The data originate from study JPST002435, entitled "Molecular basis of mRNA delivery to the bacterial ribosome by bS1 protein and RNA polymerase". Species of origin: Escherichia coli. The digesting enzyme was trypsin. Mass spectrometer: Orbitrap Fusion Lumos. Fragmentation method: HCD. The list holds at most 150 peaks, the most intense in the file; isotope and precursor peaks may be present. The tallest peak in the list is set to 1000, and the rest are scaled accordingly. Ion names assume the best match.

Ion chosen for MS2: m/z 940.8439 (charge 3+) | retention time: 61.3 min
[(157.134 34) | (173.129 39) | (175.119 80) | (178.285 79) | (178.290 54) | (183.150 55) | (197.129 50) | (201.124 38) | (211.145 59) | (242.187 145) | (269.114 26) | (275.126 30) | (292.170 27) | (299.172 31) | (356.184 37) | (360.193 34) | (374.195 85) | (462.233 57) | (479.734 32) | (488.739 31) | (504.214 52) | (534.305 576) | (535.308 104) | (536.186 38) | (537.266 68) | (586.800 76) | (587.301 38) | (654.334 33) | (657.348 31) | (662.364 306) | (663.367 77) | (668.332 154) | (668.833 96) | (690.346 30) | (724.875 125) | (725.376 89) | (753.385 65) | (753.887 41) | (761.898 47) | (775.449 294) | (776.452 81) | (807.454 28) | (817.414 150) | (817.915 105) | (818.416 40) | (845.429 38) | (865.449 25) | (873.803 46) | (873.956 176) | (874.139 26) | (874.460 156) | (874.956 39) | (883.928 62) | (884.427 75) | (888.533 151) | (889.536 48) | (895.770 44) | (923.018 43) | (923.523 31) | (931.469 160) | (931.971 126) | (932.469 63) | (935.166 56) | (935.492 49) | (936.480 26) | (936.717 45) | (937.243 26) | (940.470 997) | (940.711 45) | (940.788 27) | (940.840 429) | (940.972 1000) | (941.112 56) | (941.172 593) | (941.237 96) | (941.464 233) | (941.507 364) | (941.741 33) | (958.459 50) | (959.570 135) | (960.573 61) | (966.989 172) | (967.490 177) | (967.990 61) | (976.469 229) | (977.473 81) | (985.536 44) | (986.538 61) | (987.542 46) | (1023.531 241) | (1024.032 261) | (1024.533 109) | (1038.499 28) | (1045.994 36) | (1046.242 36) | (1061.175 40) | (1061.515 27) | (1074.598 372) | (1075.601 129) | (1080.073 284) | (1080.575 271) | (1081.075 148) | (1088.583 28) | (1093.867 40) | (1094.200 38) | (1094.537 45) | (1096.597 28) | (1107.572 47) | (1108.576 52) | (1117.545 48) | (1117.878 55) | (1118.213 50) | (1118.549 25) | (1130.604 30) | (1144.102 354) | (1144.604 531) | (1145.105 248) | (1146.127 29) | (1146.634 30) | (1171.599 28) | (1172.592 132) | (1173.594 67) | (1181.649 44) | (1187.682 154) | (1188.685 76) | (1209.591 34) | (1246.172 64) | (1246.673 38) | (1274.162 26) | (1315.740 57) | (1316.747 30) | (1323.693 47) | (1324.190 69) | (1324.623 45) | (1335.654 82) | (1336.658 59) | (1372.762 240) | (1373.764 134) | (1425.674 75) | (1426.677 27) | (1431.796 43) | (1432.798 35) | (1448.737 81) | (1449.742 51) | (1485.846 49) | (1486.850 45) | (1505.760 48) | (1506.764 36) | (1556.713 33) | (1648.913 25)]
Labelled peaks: {"175.119": "y1", "534.305": "y4", "662.364": "y5", "775.449": "y6", "888.533": "y7", "959.570": "y8", "1074.598": "y9", "1187.682": "y10", "1315.740": "y11", "1372.762": "y12", "1485.846": "y13", "1648.913": "y14", "923.018": "y16^2", "275.126": "b2", "374.195": "b3", "657.348": "b6", "845.429": "b8", "976.469": "b9", "488.739": "b9^2", "537.266": "b10^2", "1172.592": "b11", "586.800": "b11^2", "1335.654": "b12", "668.332": "b12^2", "1448.737": "b13", "724.875": "b13^2", "1505.760": "b14", "753.385": "b14^2", "817.414": "b15^2", "873.956": "b16^2", "931.469": "b17^2", "966.989": "b18^2", "1023.531": "b19^2", "1080.073": "b20^2", "1144.102": "b21^2", "1274.162": "b23^2", "1323.693": "b24^2", "356.184": "b3-H2O", "958.459": "b9-H2O", "479.734": "b9-H2O^2", "865.449": "b16-NH3^2", "1144.604": "a11", "935.166": "p-NH3^3", "940.840": "p^3", "173.129": "VT-CO internal", "197.129": "VP internal", "201.124": "VT internal", "299.172": "LGQ internal", "360.193": "PVY internal", "462.233": "YLGQ internal", "535.308": "y4 M+1", "587.301": "b11^2 M+1", "663.367": "y5 M+1", "668.833": "b12^2 M+1", "725.376": "b13^2 M+1", "753.887": "b14^2 M+1", "776.452": "y6 M+1", "817.915": "b15^2 M+1", "818.416": "b15^2 M+2", "874.460": "b16^2 M+1", "874.956": "b16^2 M+2", "889.536": "y7 M+1", "923.523": "y16^2 M+1", "931.971": "b17^2 M+1", "932.469": "b17^2 M+2", "935.492": "p-NH3^3 M+1", "941.172": "p^3 M+1", "941.507": "p^3 M+2", "960.573": "y8 M+1", "967.490": "b18^2 M+1", "967.990": "b18^2 M+2", "977.473": "b9 M+1", "1024.032": "b19^2 M+1", "1024.533": "b19^2 M+2", "1075.601": "y9 M+1", "1080.575": "b20^2 M+1", "1081.075": "b20^2 M+2", "1173.594": "b11 M+1", "1188.685": "y10 M+1", "1316.747": "y11 M+1", "1324.190": "b24^2 M+1", "1336.658": "b12 M+1", "1373.764": "y12 M+1", "1449.742": "b13 M+1", "1486.850": "y13 M+1", "1506.764": "b14 M+1"}
Putative peptide: HHVPSVTSMPVYLGQLDALLQPYVR - strong, 90%
Modified residues: none
Elemental formula: C129H202N34O35S
Intensity explained: 68%
Backbone bonds with an ion: 19 of 24
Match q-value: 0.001
Peptide ends: one end was not made by the enzyme
Order not fixed by the main ion series: P4-V6, T7-S8, P22-Y23